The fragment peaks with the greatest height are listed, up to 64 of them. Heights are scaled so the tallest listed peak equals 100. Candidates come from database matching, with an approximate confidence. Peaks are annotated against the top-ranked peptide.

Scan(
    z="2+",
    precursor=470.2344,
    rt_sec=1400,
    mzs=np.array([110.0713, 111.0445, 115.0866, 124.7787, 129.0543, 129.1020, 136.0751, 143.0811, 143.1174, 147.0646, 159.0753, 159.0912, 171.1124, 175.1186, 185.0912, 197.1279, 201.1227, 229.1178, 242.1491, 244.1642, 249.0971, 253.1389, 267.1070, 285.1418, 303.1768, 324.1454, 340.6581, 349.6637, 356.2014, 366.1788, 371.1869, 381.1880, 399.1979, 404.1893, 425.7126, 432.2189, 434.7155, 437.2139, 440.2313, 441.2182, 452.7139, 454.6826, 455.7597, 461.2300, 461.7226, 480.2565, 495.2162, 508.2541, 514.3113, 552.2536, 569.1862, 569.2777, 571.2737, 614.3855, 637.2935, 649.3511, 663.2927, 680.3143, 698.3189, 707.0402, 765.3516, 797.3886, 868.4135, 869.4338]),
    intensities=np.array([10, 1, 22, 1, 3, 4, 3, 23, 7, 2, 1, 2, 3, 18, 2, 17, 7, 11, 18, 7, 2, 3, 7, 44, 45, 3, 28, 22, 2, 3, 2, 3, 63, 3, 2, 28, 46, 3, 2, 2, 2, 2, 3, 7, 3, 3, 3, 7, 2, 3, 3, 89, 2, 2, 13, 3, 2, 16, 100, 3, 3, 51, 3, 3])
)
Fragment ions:
175.1186,y1
303.1768,y2
432.2189,y3
569.2777,y4
285.1418,y4²⁺
698.3189,y5
349.6637,y5²⁺
797.3886,y6
399.1979,y6²⁺
434.7155,y7²⁺
143.0811,b2
242.1491,b3
508.2541,b5
637.2935,b6
765.3516,b7
552.2536,y4-NH3
680.3143,y5-H2O
340.6581,y5-H2O²⁺
425.7126,y7-H2O²⁺
115.0866,a2
480.2565,a5
461.2300,p-H2O²⁺
461.7226,p-NH3²⁺
143.1174,AV-CO internal
171.1124,AV internal
201.1227,VE-CO internal
229.1178,VE internal
249.0971,EH-H2O internal
267.1070,EH internal
366.1788,VEH internal
437.2139,AVEH internal
495.2162,VEHE internal
110.0713,immonium H
Proposed peptide: AAVEHEQR
How sure: almost certain, 99%
Mass error: -2.9 ppm
Organism: Homo sapiens
Order taken from the database: none

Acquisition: The sample was prepared from Homo sapiens. Fragmentation: HCD.